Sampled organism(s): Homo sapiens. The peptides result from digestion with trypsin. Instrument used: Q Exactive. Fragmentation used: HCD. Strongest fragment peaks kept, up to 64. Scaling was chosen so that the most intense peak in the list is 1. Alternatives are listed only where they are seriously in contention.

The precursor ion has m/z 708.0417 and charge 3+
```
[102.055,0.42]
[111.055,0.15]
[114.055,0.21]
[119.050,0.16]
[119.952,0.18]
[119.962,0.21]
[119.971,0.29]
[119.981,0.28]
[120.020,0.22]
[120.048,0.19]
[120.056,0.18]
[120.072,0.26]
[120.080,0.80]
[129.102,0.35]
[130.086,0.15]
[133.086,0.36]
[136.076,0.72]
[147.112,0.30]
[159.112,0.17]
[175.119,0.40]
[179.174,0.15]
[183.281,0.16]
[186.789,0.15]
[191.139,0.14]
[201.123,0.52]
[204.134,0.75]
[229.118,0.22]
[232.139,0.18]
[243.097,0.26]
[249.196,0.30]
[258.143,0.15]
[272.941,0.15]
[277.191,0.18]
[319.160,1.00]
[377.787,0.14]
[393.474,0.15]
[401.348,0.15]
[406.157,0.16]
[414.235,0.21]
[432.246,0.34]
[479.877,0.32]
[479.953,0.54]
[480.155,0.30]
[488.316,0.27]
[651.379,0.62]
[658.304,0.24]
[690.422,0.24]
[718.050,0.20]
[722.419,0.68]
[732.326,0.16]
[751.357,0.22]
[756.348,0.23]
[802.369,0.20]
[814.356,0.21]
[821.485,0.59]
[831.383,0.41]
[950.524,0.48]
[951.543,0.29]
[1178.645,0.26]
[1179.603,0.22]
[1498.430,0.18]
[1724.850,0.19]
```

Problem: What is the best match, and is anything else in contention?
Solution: VEM(ox)LDNLLDIEVAYSLLR
Confidence in the match: 99%
Other contenders: -

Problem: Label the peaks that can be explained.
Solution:
102.055	imm E
136.076	imm Y
175.119	y1
201.123	a2
229.118	b2
488.316	y4
651.379	y5
722.419	y6
814.356	b7-NH3
821.485	y7
831.383	b7
950.524	y8
1178.645	y10

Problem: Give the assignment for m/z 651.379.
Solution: m/z 651.379: y5, the last 5 residues (YSLLR), charge 1+.